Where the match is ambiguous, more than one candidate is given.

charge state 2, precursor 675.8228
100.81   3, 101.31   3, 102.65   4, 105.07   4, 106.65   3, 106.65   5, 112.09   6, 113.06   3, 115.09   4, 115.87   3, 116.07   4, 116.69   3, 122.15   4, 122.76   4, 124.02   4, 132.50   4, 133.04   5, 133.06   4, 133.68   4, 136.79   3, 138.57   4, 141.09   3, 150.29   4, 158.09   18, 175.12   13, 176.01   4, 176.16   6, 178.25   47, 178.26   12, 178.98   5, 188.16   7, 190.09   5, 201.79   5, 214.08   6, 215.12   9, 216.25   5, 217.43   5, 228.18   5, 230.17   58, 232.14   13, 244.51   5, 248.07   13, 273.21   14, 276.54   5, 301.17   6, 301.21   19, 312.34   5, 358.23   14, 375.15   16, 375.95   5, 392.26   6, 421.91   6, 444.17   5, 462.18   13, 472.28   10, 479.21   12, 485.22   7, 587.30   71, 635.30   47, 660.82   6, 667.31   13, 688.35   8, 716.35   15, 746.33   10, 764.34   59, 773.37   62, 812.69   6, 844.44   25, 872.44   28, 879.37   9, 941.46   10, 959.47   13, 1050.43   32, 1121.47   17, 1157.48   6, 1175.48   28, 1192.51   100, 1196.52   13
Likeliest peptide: [+229.1629]-AGNDEGVSC[+57.0215]GR [99%]
Mods: a TMT 6/10/11-plex tag on the N-terminus and carbamidomethylation on C9
Molecular formula: C49[13C]4H88N17[15N]O21S
Monoisotopic mass: 1349.6197 Da
Precursor mass error: +8.4 ppm
Share of listed intensity explained: 61%
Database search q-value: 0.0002
Annotation:
587.30 → b4+
773.37 → b6+
764.34 → y7+
230.17 → cleaved tag
635.30 → y6+
1050.43 → y10+
872.44 → b7+
844.44 → a7+
301.21 → b1+
158.09 → y1-NH3+
375.15 → y3-NH3+
716.35 → b5+
273.21 → a1+
358.23 → b2+
667.31 → prec-NH3++
248.07 → SC[+57.0215] internal
462.18 → y4-NH3+
232.14 → y2+
959.47 → b8+
175.12 → y1+
479.21 → y4+
746.33 → y7-H2O+
472.28 → b3+
941.46 → b8-H2O+
215.12 → y2-NH3+
879.37 → y8+
688.35 → a5+
112.09 → imm R-NH3
133.04 → imm C(cam)

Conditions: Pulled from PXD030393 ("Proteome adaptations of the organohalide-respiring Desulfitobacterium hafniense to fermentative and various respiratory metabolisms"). In terms of species, the sample is from Desulfitobacterium hafniense DCB-2. Sample conditions: strain: DCB-2; material: cells; extract: OFF-Gel peptide fraction; fraction: 01. The digestion used trypsin. Run on Orbitrap Fusion Lumos, fragmented with HCD.